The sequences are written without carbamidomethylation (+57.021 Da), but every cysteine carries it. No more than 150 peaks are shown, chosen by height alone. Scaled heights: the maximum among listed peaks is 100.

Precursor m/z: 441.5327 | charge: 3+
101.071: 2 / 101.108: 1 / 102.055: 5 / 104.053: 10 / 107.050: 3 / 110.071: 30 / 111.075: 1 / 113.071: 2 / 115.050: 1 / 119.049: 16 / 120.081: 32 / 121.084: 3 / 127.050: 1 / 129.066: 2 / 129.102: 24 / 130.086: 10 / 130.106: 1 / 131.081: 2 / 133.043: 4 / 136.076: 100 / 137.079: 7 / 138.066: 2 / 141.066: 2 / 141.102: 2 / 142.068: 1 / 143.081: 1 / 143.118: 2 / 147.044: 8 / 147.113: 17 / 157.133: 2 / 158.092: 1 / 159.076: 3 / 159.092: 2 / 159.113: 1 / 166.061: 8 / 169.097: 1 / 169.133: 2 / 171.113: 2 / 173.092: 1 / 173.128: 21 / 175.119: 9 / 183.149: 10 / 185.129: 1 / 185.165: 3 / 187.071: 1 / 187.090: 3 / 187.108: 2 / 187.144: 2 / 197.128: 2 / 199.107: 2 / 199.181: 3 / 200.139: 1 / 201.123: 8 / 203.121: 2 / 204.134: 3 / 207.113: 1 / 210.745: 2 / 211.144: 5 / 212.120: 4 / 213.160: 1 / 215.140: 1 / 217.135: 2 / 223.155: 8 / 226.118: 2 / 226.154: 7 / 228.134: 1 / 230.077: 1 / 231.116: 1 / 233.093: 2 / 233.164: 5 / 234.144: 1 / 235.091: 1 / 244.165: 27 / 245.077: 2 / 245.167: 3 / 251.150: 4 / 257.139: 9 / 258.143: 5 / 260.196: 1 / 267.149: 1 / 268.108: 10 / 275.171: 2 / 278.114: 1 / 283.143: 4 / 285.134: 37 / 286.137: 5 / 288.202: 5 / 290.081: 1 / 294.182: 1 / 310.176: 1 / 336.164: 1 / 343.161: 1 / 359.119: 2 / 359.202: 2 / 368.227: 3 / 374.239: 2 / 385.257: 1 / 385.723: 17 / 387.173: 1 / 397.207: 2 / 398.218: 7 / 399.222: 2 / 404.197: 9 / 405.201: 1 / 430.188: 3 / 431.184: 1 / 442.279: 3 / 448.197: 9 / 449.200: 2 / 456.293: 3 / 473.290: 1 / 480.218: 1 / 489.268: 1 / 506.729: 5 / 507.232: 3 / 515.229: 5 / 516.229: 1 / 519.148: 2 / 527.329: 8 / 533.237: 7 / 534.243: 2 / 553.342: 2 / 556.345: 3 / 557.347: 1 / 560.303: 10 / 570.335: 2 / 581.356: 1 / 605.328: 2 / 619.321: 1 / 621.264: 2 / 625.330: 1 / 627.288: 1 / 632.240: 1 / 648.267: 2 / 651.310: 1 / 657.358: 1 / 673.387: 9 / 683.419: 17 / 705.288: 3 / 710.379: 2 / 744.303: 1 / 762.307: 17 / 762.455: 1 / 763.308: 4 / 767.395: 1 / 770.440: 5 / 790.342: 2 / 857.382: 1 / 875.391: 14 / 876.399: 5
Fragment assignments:
  147.113 y(1) +K
  244.165 y(2) +P
  404.197 y(3) +C
  533.237 y(4) +E
  648.267 y(5) +D
  705.288 y(6) +G
  762.307 y(7) +G
  875.391 y(8) +I
  506.729 y(9) 2+ +H
  448.197 b(3) +YFH
  129.102 y(1)-H2O
  130.086 y(1)-NH3
  226.154 y(2)-H2O
  387.173 y(3)-NH3
  515.229 y(4)-H2O
  744.303 y(7)-H2O
  857.382 y(8)-H2O
  430.188 b(3)-H2O
  283.143 a(2)
  115.050 int GG
  143.118 int IG-CO
  171.113 int IG
  223.155 int HI-CO
  228.134 int IGG
  230.077 int GGD
  245.077 int DE
  251.150 int HI
  257.139 int FH-CO
  285.134 int FH
  290.081 int EC
  343.161 int IGGD
  359.119 int GGDE
  398.218 int FHI
  101.108 imm(K)
  102.055 imm(E)
  110.071 imm(H)
  120.081 imm(F)
  133.043 imm(C(cam))
  136.076 imm(Y)
  111.075 imm(H) 13C
  121.084 imm(F) 13C
  130.106 y(1)-H2O 13C
  137.079 imm(Y) 13C
  245.167 y(2) 13C
  286.137 int FH 13C
  399.222 int FHI 13C
  405.201 y(3) 13C
  449.200 b(3) 13C
  507.232 y(9) 2+ 13C
  516.229 y(4)-H2O 13C
  534.243 y(4) 13C
  763.308 y(7) 13C
  876.399 y(8) 13C
Peptide call: YFHIGGDECPK (0.99)
Mods: only the fixed ones | Monoisotopic mass: 1321.5761 Da | Bonds covered: 9 of 10 | Observed mass: 1321.576 Da | Order taken from the database: Y1-F2

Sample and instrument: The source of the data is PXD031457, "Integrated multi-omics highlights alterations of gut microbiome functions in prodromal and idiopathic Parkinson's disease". The sample: organism: human gut metagenome; material: feces. Protein digestion was performed with trypsin. Run on Q Exactive HF.